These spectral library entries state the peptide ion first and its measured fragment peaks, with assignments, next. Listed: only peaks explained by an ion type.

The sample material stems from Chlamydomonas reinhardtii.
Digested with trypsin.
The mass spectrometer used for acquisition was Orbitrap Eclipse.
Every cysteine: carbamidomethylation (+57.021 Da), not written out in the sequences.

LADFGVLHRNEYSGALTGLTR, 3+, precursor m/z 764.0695
157.133[23] = a2
300.156[37] = b3
547.320[18] = y5
626.825[21] = b11 2+
660.402[20] = y6
664.354[28] = y18 3+
708.357[16] = b12 2+
708.859[26] = b12 2+ M+1
719.374[38] = y13 2+
726.373[14] = y20 3+
726.709[31] = y20 3+ M+1
731.444[14] = y7
758.398[16] = prec-NH3 3+
787.904[60] = y14 2+
788.463[17] = y8
844.447[87] = y15 2+
844.948[100] = y15 2+ M+1
875.494[38] = y9
893.980[37] = y16 2+
922.491[77] = y17 2+
996.025[48] = y18 2+
1053.537[36] = y19 2+
Certainty: confident